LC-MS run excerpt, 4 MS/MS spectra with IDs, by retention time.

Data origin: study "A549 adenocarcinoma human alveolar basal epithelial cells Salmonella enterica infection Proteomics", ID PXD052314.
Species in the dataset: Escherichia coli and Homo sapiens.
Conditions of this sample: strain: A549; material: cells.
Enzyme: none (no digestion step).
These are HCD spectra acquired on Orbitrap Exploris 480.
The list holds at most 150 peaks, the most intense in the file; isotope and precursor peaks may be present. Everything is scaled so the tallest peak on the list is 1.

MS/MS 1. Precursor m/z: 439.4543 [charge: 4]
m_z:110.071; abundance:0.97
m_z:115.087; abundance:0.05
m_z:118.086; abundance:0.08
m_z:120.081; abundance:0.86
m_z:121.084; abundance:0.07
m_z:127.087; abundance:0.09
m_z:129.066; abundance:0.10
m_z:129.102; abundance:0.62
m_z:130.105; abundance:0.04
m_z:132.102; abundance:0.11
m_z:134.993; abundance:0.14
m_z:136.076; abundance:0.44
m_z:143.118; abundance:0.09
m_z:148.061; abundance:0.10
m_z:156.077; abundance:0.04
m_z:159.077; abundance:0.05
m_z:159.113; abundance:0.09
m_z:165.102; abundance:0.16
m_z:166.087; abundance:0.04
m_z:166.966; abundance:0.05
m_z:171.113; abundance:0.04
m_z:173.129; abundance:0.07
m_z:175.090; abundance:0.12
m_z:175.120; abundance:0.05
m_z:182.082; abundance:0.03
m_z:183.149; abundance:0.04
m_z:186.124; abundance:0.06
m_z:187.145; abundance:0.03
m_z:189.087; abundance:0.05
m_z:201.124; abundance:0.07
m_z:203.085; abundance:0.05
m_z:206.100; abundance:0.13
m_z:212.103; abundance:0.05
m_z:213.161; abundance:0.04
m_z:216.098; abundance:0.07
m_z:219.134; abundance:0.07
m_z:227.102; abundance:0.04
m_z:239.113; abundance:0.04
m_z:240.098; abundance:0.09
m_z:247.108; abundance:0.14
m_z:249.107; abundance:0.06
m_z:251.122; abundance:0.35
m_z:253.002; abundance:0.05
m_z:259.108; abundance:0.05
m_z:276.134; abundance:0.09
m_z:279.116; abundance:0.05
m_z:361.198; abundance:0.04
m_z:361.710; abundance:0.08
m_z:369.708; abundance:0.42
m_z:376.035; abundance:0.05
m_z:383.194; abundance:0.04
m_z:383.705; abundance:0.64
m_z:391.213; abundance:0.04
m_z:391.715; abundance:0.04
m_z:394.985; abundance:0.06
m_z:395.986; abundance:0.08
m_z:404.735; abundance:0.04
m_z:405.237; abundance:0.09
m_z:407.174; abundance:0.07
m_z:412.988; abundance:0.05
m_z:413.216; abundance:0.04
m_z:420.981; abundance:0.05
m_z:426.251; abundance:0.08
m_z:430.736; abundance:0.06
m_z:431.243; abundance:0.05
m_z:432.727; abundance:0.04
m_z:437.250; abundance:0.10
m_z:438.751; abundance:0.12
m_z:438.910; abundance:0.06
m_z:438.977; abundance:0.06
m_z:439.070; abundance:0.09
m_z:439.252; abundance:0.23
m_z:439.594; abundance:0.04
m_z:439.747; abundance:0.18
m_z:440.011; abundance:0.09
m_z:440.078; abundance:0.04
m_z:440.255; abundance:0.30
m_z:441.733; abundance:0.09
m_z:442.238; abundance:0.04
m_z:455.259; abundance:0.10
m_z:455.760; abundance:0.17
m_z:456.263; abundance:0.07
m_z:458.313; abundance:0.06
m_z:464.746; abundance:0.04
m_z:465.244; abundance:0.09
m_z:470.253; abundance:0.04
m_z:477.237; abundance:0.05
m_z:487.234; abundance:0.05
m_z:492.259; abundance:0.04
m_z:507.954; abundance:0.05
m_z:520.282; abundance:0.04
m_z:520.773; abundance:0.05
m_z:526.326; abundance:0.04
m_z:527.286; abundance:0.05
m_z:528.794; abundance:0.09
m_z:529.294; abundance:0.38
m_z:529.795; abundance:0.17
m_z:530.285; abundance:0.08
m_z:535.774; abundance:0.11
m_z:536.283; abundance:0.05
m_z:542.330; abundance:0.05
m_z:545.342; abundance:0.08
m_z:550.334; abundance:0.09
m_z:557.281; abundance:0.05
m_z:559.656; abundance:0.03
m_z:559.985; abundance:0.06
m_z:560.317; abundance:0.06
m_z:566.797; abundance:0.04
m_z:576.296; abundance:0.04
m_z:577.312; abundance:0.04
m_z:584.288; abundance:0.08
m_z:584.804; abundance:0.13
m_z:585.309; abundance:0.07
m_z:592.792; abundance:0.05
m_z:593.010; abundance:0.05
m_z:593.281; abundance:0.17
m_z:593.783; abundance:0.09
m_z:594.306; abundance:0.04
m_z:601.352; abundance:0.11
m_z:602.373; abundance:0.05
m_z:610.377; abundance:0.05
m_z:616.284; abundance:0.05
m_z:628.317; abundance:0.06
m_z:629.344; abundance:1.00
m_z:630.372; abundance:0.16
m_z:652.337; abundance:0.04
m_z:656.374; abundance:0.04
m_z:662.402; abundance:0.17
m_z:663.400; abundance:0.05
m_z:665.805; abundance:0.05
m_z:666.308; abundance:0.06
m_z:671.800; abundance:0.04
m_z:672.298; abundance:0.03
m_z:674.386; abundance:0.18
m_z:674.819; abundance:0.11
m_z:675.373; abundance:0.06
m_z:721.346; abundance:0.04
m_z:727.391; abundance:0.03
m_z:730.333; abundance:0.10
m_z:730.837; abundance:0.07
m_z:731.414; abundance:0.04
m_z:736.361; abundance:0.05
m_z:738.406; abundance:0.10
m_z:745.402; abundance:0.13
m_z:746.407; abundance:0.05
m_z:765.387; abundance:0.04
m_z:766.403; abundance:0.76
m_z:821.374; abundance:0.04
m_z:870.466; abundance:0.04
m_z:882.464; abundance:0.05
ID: MFQYDSTHGKFHGTV, probability 99%
PTMs: none; Matched intensity: 27%; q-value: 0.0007; Organism: Homo sapiens
Marked peaks: [(110.071, "imm. H"), (118.086, "y1"), (120.081, "imm. F"), (121.084, "imm. F M+1"), (136.076, "imm. Y"), (201.124, "y2-H2O"), (219.134, "y2"), (251.122, "a2"), (279.116, "b2"), (407.174, "b3"), (413.216, "y4"), (432.727, "y8-H2O²⁺"), (441.733, "y8²⁺"), (442.238, "y8²⁺ M+1"), (470.253, "int. HGKF"), (492.259, "y9²⁺"), (535.774, "y10²⁺"), (584.288, "y11-H2O²⁺"), (593.281, "y11²⁺"), (593.783, "y11²⁺ M+1"), (665.805, "y12-H2O²⁺"), (666.308, "y12-NH3²⁺"), (671.800, "b11²⁺"), (672.298, "b11²⁺ M+1"), (674.819, "y12²⁺"), (727.391, "y7-H2O"), (730.333, "y13-NH3²⁺"), (730.837, "y13-NH3²⁺ M+1"), (745.402, "y7"), (746.407, "y7 M+1"), (882.464, "y8")]

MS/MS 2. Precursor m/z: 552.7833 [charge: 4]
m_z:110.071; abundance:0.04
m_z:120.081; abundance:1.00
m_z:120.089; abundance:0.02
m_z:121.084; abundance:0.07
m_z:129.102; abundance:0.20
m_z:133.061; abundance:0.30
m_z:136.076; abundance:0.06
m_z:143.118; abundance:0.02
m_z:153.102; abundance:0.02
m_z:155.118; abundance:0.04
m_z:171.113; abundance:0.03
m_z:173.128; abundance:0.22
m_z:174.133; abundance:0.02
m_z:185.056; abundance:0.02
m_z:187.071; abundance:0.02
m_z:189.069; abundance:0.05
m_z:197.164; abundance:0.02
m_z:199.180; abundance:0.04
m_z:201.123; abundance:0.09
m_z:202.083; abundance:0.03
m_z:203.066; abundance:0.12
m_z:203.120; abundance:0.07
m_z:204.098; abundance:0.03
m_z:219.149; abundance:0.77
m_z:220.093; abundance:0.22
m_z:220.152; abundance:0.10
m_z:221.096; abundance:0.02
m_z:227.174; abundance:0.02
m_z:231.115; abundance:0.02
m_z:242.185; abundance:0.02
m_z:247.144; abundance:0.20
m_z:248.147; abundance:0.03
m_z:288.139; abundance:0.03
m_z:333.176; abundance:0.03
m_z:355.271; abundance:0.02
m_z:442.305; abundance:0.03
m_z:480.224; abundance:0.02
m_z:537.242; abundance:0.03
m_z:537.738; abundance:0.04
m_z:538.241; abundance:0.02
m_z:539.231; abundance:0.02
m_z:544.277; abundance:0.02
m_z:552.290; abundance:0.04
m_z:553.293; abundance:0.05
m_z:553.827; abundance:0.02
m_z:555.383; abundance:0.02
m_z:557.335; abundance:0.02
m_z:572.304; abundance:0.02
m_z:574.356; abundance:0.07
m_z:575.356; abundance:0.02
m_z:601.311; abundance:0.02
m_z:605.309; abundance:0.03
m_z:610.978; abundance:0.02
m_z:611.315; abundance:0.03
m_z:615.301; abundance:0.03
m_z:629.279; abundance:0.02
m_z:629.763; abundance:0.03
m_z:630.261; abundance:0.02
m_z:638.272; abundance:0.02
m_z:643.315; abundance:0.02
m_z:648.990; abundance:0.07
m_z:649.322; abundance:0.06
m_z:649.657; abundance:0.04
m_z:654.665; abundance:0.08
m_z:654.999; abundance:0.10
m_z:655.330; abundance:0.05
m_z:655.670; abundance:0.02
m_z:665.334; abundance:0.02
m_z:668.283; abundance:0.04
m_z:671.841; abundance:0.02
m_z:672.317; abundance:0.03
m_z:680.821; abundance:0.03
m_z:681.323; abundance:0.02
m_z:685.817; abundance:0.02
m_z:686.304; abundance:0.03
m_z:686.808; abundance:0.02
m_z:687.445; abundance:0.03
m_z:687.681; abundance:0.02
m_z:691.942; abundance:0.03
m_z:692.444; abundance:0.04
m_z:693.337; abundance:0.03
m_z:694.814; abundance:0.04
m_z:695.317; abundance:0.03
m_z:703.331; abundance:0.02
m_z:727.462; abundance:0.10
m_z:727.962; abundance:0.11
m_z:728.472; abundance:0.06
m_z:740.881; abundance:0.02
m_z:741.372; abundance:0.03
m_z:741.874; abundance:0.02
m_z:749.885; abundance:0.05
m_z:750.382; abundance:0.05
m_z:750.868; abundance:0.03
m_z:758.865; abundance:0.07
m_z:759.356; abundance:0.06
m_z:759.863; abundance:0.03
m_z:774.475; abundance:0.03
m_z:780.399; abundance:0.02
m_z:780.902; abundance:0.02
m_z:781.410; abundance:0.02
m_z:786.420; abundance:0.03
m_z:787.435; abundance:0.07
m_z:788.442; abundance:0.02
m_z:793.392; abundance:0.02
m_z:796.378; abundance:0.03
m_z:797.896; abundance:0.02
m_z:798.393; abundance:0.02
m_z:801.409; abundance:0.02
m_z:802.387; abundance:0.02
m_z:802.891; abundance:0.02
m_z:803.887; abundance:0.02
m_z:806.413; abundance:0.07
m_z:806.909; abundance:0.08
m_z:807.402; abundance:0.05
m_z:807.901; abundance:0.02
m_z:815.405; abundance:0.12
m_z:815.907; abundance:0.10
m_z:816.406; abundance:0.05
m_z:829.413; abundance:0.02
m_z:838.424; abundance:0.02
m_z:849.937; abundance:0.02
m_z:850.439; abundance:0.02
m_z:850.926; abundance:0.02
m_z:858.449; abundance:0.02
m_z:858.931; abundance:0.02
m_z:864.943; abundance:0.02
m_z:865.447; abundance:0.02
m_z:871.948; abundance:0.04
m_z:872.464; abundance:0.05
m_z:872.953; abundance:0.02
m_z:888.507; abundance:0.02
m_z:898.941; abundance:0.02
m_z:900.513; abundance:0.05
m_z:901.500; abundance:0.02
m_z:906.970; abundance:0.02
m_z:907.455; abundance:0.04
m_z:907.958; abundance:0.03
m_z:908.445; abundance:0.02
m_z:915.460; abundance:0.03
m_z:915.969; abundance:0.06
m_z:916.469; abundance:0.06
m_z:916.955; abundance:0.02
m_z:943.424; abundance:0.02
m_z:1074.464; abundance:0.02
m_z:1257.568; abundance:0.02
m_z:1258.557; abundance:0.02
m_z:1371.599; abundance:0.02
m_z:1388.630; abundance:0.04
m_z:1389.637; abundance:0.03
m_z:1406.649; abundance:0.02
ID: FVMGVNHEKYDNSLKIISN, probability 90%
PTMs: none; Matched intensity: 55%; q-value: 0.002; Organism: Homo sapiens
Marked peaks: [(110.071, "imm. H"), (120.081, "imm. F"), (121.084, "imm. F M+1"), (133.061, "y1"), (136.076, "imm. Y"), (173.128, "int. SL-CO"), (174.133, "int. SL-CO M+1"), (189.069, "int. MG"), (199.180, "int. II-CO"), (201.123, "int. SL"), (202.083, "y2-H2O"), (203.066, "y2-NH3"), (203.120, "int. VM-CO"), (219.149, "a2"), (220.093, "y2"), (220.152, "a2 M+1"), (221.096, "y2 M+1"), (227.174, "int. II"), (231.115, "int. VM"), (242.185, "int. LK"), (247.144, "b2"), (248.147, "b2 M+1"), (288.139, "int. VMG"), (333.176, "y3"), (355.271, "int. LKI"), (442.305, "int. SLKI"), (557.335, "y5-NH3"), (574.356, "y5"), (575.356, "y5 M+1"), (610.978, "y16³⁺"), (611.315, "y16³⁺ M+1"), (654.665, "y17³⁺"), (654.999, "y17³⁺ M+1"), (655.330, "y17³⁺ M+2"), (655.670, "y17³⁺ M+3"), (687.445, "y6"), (687.681, "y18³⁺"), (774.475, "y7"), (829.413, "y14-NH3²⁺"), (888.507, "y8"), (906.970, "y16-H2O²⁺"), (907.455, "y16-NH3²⁺"), (907.958, "y16-NH3²⁺ M+1"), (915.969, "y16²⁺"), (916.469, "y16²⁺ M+1")]

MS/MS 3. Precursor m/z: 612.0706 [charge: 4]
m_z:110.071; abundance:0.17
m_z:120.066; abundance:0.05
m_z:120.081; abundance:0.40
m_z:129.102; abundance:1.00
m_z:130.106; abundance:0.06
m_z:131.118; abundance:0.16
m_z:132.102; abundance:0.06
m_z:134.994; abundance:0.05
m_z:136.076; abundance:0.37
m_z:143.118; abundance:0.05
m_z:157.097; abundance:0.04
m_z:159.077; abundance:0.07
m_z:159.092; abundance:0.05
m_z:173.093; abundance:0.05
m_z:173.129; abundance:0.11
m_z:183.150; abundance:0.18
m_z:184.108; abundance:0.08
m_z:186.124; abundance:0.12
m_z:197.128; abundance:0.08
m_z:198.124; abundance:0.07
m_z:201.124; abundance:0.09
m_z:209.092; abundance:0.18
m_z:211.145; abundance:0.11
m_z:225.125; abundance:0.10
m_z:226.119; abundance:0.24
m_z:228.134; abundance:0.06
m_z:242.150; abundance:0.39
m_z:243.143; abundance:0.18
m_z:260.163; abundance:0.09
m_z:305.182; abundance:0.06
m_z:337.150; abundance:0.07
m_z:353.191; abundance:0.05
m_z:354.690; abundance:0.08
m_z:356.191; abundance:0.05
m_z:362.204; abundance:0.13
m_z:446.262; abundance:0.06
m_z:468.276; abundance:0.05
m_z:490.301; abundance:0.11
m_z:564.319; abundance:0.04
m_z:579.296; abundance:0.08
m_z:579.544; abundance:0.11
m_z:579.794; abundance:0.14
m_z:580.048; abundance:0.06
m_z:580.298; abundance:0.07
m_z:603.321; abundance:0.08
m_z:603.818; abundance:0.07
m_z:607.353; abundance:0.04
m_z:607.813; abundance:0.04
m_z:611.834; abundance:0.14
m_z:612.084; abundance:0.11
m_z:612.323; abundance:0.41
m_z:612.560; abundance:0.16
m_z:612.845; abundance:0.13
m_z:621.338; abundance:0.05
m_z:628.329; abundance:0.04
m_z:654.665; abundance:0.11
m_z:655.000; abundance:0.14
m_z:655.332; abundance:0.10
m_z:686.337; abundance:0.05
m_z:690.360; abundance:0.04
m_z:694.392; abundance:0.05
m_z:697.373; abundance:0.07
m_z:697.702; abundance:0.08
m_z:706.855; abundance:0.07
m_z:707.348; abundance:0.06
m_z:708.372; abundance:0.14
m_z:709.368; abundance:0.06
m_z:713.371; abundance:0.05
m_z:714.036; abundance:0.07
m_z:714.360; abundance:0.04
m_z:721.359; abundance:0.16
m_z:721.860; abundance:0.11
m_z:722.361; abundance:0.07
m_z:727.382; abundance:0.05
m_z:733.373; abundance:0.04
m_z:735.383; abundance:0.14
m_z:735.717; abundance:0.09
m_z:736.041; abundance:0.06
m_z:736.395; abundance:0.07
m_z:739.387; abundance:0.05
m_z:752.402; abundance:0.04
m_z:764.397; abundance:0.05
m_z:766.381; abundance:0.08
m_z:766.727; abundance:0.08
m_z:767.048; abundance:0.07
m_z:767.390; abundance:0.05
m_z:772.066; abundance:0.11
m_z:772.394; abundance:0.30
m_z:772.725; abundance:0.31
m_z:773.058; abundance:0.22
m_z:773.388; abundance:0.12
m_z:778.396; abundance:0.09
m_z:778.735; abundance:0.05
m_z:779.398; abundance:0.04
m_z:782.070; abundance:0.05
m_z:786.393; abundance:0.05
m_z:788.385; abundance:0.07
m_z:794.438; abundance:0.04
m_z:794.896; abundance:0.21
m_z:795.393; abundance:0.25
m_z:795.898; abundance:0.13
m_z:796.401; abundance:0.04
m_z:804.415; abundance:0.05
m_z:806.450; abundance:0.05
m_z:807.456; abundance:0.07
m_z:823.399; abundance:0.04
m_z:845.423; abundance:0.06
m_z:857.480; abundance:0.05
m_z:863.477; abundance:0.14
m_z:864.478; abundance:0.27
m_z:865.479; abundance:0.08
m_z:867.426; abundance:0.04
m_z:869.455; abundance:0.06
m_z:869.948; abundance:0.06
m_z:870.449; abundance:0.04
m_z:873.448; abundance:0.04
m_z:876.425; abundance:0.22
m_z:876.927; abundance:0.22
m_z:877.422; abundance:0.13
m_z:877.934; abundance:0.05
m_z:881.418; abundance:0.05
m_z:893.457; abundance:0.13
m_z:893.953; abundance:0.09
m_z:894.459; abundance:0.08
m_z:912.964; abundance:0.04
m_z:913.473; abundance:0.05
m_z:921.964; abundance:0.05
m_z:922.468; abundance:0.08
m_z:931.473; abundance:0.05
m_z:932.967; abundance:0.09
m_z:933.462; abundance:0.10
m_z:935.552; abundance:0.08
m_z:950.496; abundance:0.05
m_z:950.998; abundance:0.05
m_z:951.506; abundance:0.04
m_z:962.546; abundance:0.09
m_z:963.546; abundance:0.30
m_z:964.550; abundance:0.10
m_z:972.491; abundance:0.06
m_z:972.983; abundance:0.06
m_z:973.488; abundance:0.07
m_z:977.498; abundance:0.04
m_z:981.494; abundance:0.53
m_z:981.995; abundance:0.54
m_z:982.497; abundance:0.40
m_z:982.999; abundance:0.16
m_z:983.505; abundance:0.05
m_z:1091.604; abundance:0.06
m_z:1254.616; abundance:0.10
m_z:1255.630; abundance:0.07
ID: IQNKPLYFADRLYDSMKGKGT, probability 99%
PTMs: none; Matched intensity: 38%; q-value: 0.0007; Organism: Homo sapiens
Marked peaks: [(120.066, "y1"), (120.081, "imm. F"), (136.076, "imm. Y"), (159.077, "y2-H2O"), (173.093, "y4-NH3²⁺"), (225.125, "b2-NH3"), (242.150, "b2"), (305.182, "y3"), (354.690, "y7²⁺"), (356.191, "b3"), (362.204, "y4"), (490.301, "y5"), (564.319, "b5-NH3"), (607.813, "parent-NH3⁴⁺"), (621.338, "y6"), (628.329, "y11²⁺"), (654.665, "y17³⁺"), (655.000, "y17³⁺ M+1"), (655.332, "y17³⁺ M+2"), (690.360, "y7-H2O"), (708.372, "y7"), (721.359, "y13²⁺"), (721.860, "y13²⁺ M+1"), (722.361, "y13²⁺ M+2"), (735.383, "y19³⁺"), (735.717, "y19³⁺ M+1"), (794.896, "y14²⁺"), (795.393, "y14²⁺ M+1"), (795.898, "y14²⁺ M+2"), (796.401, "y14²⁺ M+3"), (823.399, "y8"), (867.426, "y15-H2O²⁺"), (869.455, "b14²⁺"), (876.425, "y15²⁺"), (876.927, "y15²⁺ M+1"), (877.422, "y15²⁺ M+2"), (912.964, "b15²⁺"), (913.473, "b15²⁺ M+1"), (932.967, "y16²⁺"), (933.462, "y16²⁺ M+1"), (972.491, "y17-H2O²⁺"), (981.494, "y17²⁺"), (981.995, "y17²⁺ M+1"), (982.497, "y17²⁺ M+2"), (982.999, "y17²⁺ M+3")]

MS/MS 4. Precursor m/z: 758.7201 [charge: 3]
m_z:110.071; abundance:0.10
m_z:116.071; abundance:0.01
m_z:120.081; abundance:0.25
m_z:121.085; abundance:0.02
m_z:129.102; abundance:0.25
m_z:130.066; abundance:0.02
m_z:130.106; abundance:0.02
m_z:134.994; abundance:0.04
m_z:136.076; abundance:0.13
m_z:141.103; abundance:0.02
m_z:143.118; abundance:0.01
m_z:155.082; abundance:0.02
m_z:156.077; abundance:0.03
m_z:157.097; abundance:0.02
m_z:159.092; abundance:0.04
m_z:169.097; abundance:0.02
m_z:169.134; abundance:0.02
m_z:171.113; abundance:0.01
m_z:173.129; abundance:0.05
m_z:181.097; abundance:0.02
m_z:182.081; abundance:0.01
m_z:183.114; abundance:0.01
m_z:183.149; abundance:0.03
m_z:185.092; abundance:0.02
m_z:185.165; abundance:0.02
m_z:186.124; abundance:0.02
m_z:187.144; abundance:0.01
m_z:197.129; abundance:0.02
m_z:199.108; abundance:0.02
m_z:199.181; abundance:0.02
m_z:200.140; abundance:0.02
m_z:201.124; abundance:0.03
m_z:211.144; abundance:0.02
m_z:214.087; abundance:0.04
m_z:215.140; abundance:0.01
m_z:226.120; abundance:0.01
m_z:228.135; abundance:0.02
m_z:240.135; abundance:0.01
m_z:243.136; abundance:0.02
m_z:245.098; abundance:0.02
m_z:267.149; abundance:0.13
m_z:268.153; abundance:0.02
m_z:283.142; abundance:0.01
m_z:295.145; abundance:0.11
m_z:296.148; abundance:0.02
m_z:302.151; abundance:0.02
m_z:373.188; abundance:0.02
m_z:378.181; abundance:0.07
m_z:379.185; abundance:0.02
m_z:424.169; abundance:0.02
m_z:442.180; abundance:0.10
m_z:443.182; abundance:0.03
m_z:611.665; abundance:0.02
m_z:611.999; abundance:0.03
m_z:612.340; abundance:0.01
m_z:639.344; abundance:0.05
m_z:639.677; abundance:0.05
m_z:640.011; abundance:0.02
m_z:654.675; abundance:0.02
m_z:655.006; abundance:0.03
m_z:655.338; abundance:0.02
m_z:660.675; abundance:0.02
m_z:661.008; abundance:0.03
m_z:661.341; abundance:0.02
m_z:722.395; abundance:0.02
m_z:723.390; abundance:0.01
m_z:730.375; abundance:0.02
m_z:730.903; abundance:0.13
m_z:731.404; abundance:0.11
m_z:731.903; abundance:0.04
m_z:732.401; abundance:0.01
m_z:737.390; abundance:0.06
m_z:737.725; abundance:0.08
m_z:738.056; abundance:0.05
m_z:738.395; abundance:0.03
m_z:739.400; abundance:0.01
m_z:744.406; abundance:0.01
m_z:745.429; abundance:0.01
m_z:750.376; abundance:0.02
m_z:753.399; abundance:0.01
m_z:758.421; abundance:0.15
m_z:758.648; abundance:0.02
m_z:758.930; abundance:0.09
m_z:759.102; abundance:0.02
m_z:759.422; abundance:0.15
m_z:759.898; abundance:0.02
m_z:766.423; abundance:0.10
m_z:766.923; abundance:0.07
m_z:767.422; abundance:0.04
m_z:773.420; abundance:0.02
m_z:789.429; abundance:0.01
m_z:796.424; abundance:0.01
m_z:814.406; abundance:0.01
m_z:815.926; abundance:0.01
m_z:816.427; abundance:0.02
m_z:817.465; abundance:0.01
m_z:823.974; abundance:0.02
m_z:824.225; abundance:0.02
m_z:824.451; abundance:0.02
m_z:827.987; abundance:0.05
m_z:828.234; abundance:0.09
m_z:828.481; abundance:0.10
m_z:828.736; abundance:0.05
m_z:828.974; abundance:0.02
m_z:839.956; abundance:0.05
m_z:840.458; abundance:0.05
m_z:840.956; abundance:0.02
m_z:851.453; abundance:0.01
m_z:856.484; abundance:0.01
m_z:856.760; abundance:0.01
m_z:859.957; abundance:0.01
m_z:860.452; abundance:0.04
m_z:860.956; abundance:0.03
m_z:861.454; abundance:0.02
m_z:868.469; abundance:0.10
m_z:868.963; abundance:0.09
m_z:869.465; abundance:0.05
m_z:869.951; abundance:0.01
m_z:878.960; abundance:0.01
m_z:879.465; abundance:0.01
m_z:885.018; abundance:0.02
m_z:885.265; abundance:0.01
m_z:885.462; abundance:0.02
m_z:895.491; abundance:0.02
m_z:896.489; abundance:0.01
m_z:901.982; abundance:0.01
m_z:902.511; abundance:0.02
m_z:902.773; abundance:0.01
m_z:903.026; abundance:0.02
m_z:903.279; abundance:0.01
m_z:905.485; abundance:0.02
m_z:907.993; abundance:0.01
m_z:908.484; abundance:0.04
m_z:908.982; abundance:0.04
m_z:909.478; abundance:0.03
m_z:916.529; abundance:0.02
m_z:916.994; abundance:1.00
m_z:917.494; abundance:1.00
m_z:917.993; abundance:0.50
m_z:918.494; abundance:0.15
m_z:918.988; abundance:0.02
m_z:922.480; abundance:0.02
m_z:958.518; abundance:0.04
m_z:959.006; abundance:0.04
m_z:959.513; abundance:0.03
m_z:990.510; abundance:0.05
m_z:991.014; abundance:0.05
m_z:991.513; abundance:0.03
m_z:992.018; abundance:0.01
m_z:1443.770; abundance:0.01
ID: FFM[+15.9949]PGFAPLTARGSQQYRAL, probability 90%
PTMs: oxidation on M3; Matched intensity: 67%; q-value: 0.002; Organism: Homo sapiens
Marked peaks: [(120.081, "imm. F"), (121.085, "imm. F M+1"), (136.076, "imm. Y"), (141.103, "int. AP-CO"), (155.082, "int. PG"), (169.097, "int. AP"), (183.149, "int. PL-CO"), (187.144, "int. LT-CO"), (197.129, "int. LT-H2O"), (211.144, "int. PL"), (215.140, "int. LT"), (245.098, "int. M[+15.9949]P"), (267.149, "a2"), (268.153, "a2 M+1"), (295.145, "b2"), (296.148, "b2 M+1"), (302.151, "int. PGF"), (373.188, "int. PGFA"), (378.181, "b3-CH4SO"), (379.185, "b3-CH4SO M+1"), (424.169, "b3-H2O"), (442.180, "b3"), (443.182, "b3 M+1"), (611.665, "y17³⁺"), (611.999, "y17³⁺ M+1"), (660.675, "y18³⁺"), (661.008, "y18³⁺ M+1"), (661.341, "y18³⁺ M+2"), (722.395, "y13-NH3²⁺"), (730.903, "y13²⁺"), (731.404, "y13²⁺ M+1"), (731.903, "y13²⁺ M+2"), (732.401, "y13²⁺ M+3"), (737.390, "parent-CH4SO³⁺"), (737.725, "parent-CH4SO³⁺ M+1"), (738.056, "parent-CH4SO³⁺ M+2"), (738.395, "parent-CH4SO³⁺ M+3"), (766.423, "y14²⁺"), (766.923, "y14²⁺ M+1"), (767.422, "y14²⁺ M+2"), (839.956, "y15²⁺"), (840.458, "y15²⁺ M+1"), (840.956, "y15²⁺ M+2"), (859.957, "y16-NH3²⁺"), (868.469, "y16²⁺"), (868.963, "y16²⁺ M+1"), (869.465, "y16²⁺ M+2"), (907.993, "y17-H2O²⁺"), (908.484, "y17-NH3²⁺"), (908.982, "y17-NH3²⁺ M+1"), (909.478, "y17-NH3²⁺ M+2"), (916.994, "y17²⁺"), (917.494, "y17²⁺ M+1"), (917.993, "y17²⁺ M+2"), (918.494, "y17²⁺ M+3"), (922.480, "y8"), (958.518, "y18-CH4SO²⁺"), (990.510, "y18²⁺"), (991.014, "y18²⁺ M+1"), (991.513, "y18²⁺ M+2"), (992.018, "y18²⁺ M+3"), (1443.770, "y13-NH3")]